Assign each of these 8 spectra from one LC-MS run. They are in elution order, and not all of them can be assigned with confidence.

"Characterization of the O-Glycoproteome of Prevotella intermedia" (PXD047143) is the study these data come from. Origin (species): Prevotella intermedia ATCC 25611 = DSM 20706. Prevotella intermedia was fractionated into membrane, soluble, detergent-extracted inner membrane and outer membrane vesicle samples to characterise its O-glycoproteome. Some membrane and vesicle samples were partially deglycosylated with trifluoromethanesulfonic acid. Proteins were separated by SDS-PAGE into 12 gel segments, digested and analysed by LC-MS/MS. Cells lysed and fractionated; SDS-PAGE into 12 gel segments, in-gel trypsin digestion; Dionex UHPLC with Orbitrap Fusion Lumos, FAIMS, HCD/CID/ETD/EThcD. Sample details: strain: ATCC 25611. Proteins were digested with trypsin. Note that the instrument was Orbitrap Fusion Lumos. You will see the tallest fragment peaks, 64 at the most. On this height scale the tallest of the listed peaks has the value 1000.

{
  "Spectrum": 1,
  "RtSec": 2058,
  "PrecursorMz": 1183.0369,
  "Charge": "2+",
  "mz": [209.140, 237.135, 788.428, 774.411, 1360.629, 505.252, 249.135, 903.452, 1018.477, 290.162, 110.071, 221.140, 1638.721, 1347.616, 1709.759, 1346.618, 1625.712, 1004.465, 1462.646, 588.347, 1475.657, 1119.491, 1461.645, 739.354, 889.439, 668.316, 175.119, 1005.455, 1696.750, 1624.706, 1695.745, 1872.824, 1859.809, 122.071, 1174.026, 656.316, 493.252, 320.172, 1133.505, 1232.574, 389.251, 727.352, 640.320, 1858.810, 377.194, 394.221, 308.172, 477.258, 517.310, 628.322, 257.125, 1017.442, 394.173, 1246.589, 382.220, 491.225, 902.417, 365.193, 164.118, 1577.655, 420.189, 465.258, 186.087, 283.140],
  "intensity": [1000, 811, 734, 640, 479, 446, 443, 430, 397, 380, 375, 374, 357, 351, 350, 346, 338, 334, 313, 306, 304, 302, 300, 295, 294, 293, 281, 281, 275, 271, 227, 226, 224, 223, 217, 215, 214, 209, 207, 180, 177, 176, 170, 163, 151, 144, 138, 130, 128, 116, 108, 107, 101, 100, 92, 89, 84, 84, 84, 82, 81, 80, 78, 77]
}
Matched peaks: -
Putative peptide: unassigned

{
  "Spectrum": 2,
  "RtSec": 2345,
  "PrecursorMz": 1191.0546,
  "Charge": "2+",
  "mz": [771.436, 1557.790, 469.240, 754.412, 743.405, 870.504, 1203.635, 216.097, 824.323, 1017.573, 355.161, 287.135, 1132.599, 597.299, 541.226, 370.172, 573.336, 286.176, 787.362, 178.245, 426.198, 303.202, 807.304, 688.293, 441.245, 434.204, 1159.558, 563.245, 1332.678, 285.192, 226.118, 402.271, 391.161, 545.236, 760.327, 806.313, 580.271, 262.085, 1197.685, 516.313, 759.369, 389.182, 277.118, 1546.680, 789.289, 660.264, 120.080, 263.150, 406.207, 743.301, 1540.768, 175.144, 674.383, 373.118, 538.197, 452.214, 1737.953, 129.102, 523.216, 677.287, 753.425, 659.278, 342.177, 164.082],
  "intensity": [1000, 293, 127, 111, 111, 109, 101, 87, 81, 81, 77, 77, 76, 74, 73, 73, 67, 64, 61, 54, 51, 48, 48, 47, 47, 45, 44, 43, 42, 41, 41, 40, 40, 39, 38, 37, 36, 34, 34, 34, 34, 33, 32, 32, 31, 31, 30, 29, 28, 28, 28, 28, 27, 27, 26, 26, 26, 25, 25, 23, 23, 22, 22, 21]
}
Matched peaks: -
Putative peptide: no peptide assigned

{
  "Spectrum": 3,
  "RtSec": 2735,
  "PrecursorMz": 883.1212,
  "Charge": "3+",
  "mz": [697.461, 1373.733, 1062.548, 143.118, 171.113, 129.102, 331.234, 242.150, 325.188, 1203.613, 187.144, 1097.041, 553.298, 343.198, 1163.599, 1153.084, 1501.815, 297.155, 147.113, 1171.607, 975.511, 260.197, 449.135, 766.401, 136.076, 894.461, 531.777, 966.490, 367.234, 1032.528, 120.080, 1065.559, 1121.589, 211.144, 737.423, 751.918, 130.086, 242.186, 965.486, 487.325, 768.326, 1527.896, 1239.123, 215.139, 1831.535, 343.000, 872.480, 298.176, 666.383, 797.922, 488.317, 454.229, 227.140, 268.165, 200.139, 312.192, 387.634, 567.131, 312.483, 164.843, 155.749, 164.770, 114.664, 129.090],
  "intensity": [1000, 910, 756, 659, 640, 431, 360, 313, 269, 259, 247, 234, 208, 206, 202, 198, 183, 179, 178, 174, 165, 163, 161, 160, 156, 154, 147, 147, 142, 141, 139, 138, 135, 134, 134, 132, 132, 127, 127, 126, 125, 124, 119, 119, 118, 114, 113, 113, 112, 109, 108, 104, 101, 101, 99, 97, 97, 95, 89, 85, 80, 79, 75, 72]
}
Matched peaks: y1 = 147.113, y2 = 260.197, y3 = 331.234, y6 = 766.401, y7 = 894.461, y8 = 965.486, y9 = 1062.548, y9²⁺ = 531.777, y10 = 1163.599, y12 = 1373.733, y13 = 1501.815, y15²⁺ = 872.480, y20²⁺ = 1153.084, y21²⁺ = 1203.613, y22²⁺ = 1239.123, b2 = 171.113, b3 = 242.150, b4 = 343.198, y1-H2O = 129.102, y1-NH3 = 130.086, y2-H2O = 242.186, y21-CH4SO²⁺ = 1171.607, b4-H2O = 325.188, a2 = 143.118, internal TL-CO = 187.144, internal PL = 211.144, internal TL = 215.139, internal PAQ = 297.155, internal PLT = 312.192, internal EDGM[Oxidation] = 449.135, imm Y = 136.076, y8 isotope = 966.490
Putative peptide: GLATLEDGM[Oxidation]EIKPLTPAQYEE[Methyl]ALK
Probability: 45%
Alternative assignments: GLATLEDGM[Oxidation]EIKPLTPAQYE[Methyl]EALK (45%)

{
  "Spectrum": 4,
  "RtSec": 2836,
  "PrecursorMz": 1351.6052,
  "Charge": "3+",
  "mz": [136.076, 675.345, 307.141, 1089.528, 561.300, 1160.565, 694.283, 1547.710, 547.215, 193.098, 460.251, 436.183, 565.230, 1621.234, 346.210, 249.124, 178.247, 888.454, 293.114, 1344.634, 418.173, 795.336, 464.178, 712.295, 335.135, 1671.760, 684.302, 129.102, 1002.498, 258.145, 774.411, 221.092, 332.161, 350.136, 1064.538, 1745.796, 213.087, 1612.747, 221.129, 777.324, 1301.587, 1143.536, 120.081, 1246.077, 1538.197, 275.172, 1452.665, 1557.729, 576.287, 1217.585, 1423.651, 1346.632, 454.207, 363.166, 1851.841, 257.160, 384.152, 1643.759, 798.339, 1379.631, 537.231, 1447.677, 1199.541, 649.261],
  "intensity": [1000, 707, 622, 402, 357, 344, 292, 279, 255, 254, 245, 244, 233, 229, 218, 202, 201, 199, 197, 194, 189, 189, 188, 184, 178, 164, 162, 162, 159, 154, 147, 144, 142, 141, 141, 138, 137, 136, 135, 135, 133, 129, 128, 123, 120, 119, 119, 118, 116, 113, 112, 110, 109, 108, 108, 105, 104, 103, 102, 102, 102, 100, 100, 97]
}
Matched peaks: -
Putative peptide: unknown

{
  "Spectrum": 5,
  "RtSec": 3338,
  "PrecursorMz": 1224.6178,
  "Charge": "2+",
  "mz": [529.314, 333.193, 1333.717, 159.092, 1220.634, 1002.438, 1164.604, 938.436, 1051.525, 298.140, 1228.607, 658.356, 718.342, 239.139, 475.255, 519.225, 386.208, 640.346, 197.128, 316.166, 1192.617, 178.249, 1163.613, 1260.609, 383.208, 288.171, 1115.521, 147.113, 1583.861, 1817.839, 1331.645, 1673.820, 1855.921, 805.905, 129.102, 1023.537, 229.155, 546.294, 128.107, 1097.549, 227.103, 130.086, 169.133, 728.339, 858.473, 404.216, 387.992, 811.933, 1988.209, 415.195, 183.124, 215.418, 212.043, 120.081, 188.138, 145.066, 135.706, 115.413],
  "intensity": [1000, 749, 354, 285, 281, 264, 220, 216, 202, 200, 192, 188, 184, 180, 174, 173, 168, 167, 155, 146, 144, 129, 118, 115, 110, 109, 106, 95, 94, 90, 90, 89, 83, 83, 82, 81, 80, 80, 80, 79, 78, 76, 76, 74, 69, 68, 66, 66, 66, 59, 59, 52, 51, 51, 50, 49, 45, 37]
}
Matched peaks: y1 = 147.113, y2 = 333.193, y4 = 529.314, y5 = 658.356, y7 = 858.473, y10 = 1163.613, y11 = 1220.634, y12 = 1333.717, y14 = 1583.861, b3 = 404.216, b4 = 475.255, b5 = 546.294, b7 = 718.342, b9 = 1002.438, b10 = 1115.521, b11 = 1228.607, y1-H2O = 129.102, y1-NH3 = 130.086, y2-NH3 = 316.166, y5-H2O = 640.346, b2-H2O = 239.139, b3-H2O = 386.208, b9-CH4SO = 938.436, b10-CH4SO = 1051.525, b11-CH4SO = 1164.604, b18-CH4SO = 1855.921, a1 = 128.107, a2 = 229.155, prec-CH4SO²⁺ = 1192.617, internal PV-CO = 169.133, internal PV = 197.128, internal EP = 227.103, internal PVW = 383.208, imm F = 120.081, imm W = 159.092
Putative peptide: [Acetyl]-ITFAADGM[Oxidation]HIIGSAFTVEPVWK
Probability: 90%
Error: +0.6 ppm

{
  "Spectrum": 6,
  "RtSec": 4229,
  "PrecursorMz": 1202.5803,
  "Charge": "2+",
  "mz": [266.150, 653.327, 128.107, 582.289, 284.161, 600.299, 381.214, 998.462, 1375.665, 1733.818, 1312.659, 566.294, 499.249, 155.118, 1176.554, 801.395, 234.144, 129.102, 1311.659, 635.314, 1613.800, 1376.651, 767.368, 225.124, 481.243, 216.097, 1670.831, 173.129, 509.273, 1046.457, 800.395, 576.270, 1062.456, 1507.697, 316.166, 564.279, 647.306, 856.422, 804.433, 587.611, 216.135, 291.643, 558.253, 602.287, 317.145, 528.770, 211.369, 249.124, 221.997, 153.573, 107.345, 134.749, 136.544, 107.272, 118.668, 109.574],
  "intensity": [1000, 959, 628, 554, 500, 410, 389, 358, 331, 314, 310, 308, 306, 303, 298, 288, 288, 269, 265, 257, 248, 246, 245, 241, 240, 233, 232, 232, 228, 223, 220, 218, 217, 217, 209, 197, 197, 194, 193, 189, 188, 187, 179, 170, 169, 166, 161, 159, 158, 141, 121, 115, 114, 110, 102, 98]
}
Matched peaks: y2 = 234.144, y3 = 381.214, y5 = 509.273, y6 = 566.294, y7 = 653.327, y8 = 800.395, y10 = 1062.456, y13 = 1375.665, y17 = 1733.818, b2 = 284.161, b4 = 499.249, b5 = 600.299, y1-H2O = 129.102, y2-H2O = 216.135, y7-H2O = 635.314, y10-CH4SO = 998.462, y13-CH4SO = 1311.659, y15-H2O²⁺ = 801.395, b2-H2O = 266.150, b4-H2O = 481.243, b5-H2O = 582.289, b8-H2O = 767.368, a1 = 128.107, internal QS = 216.097, internal SQT = 317.145, y13-CH4SO isotope = 1312.659
Putative peptide: [Acetyl]-LQSQTAGGLMSLLDM[Oxidation]FSGGAFSK
Probability: 80%
Alternative assignments: [Acetyl]-LQSQTAGGLM[Oxidation]SLLDMFSGGAFSK (10%); something else (10%)

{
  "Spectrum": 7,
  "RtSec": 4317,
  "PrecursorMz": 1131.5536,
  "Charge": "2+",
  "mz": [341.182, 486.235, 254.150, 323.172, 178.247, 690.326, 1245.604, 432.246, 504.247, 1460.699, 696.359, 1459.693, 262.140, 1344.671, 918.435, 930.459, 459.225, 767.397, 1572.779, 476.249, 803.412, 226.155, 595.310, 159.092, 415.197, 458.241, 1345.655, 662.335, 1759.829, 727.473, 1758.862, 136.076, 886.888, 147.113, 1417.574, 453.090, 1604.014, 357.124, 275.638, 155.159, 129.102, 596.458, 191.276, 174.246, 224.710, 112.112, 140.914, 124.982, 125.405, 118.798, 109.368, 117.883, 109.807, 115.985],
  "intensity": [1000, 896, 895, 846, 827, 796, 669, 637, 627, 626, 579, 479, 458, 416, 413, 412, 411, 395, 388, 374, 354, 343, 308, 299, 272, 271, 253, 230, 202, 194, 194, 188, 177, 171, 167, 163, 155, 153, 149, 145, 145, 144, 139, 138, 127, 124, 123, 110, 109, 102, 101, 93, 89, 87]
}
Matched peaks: y1 = 147.113, y2 = 262.140, y4 = 432.246, y5 = 595.310, y6 = 696.359, y7 = 767.397, y8 = 930.459, y11 = 1245.604, y12 = 1344.671, y13 = 1459.693, y14 = 1572.779, y15 = 1758.862, b2 = 254.150, b3 = 341.182, b4 = 504.247, b5 = 690.326, b6 = 803.412, b7 = 918.435, y1-H2O = 129.102, b3-H2O = 323.172, b4-H2O = 486.235, a1 = 112.112, a2 = 226.155, a4 = 476.249, a5 = 662.335, internal WLD = 415.197, imm Y = 136.076, imm W = 159.092, y13 isotope = 1460.699
Putative peptide: [Delta:H(2)C(2)]-LNSYWLDVLSDYATYGIDK
Probability: 90%
Error: +1.5 ppm

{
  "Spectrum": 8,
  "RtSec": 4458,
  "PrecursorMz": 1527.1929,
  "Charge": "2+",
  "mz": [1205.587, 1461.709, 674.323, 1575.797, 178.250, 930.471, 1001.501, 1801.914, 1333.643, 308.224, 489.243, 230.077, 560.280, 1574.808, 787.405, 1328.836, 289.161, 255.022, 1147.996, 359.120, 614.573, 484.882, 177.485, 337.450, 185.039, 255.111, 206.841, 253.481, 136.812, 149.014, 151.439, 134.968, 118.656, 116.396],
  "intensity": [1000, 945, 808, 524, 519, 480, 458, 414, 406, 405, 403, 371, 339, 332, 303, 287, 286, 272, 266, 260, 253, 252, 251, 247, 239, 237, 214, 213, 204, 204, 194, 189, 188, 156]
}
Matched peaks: y2 = 289.161, y4 = 489.243, y5 = 560.280, y6 = 674.323, y7 = 787.405, y8 = 930.471, y9 = 1001.501, y11 = 1205.587, y12 = 1333.643, y13 = 1461.709, y14 = 1574.808, y16 = 1801.914, b2 = 230.077, b3 = 359.120
Putative peptide: DNEVNDMMATMNLIQQGFAE[Methyl]INAAENR
Probability: 90%
Error: +0.8 ppm